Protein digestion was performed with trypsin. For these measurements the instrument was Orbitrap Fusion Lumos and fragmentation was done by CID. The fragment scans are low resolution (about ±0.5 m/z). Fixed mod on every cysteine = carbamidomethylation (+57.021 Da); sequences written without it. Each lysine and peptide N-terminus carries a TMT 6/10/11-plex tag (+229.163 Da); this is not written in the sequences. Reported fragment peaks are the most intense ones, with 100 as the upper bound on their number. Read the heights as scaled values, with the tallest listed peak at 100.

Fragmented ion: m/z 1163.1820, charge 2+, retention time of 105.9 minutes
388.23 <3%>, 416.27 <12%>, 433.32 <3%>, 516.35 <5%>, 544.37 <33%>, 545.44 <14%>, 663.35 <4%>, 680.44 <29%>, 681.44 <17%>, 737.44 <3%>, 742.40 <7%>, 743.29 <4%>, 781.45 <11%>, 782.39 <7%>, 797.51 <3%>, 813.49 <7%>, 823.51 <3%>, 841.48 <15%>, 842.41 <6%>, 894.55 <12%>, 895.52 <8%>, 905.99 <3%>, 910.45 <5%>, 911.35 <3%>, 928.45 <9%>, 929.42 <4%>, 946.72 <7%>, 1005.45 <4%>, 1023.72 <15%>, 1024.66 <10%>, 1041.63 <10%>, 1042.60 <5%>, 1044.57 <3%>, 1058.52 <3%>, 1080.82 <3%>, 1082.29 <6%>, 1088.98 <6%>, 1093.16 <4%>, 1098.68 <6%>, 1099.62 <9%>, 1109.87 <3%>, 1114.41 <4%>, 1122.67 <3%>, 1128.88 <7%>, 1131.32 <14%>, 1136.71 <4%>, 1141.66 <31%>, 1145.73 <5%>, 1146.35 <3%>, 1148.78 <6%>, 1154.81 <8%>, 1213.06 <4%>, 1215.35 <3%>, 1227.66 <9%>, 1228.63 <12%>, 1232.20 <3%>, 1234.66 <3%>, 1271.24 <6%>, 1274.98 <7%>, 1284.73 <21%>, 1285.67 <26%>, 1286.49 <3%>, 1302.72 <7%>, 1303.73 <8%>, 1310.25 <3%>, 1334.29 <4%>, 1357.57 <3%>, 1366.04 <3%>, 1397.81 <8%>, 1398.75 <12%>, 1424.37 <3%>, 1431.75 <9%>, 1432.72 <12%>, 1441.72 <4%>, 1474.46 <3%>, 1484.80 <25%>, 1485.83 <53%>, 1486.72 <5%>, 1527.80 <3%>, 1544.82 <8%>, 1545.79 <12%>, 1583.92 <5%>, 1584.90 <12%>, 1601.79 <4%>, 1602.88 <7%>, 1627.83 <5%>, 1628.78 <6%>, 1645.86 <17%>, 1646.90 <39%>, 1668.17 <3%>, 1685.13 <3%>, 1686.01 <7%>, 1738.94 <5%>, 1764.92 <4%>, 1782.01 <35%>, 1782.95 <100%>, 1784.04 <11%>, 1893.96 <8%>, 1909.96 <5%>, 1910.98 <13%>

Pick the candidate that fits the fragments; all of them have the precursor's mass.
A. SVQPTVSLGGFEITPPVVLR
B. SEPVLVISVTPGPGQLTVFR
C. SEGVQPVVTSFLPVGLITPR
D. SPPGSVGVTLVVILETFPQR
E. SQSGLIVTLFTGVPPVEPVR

Candidate A: SVQPTVSLGGFEITPPVVLR. Matched b and y fragment ions: 24 for A, 4 for B, 1 for C, 2 for D and 3 for E.

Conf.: 99%
Matched peaks:
| m/z | ion |
|---|---|
| 388.23 | a2 |
| 416.27 | b2 |
| 516.35 | a3 |
| 544.37 | b3 |
| 545.44 | b3 M+1 |
| 663.35 | y6-NH3 |
| 680.44 | y6 |
| 742.40 | b5 |
| 743.29 | b5 M+1 |
| 781.45 | y7 |
| 782.39 | y7 M+1 |
| 813.49 | a6 |
| 823.51 | b6-H2O |
| 841.48 | b6 |
| 842.41 | b6 M+1 |
| 894.55 | y8 |
| 895.52 | y8 M+1 |
| 910.45 | b7-H2O |
| 911.35 | b7-H2O M+1 |
| 928.45 | b7 |
| 929.42 | b7 M+1 |
| 1023.72 | y9 or b8-H2O |
| 1041.63 | b8 |
| 1042.60 | b8 M+1 |
| 1098.68 | b9 |
| 1227.66 | y11 |
| 1284.73 | y12 |
| 1285.67 | b11-NH3 |
| 1286.49 | b11-NH3 M+1 |
| 1302.72 | b11 |
| 1397.81 | y13 |
| 1431.75 | b12 |
| 1484.80 | y14 |
| 1527.80 | b13-NH3 |
| 1544.82 | b13 |
| 1583.92 | y15 |
| 1627.83 | b14-H2O |
| 1628.78 | b14-NH3 |
| 1645.86 | b14 |
| 1764.92 | y17-NH3 |
| 1782.01 | y17 |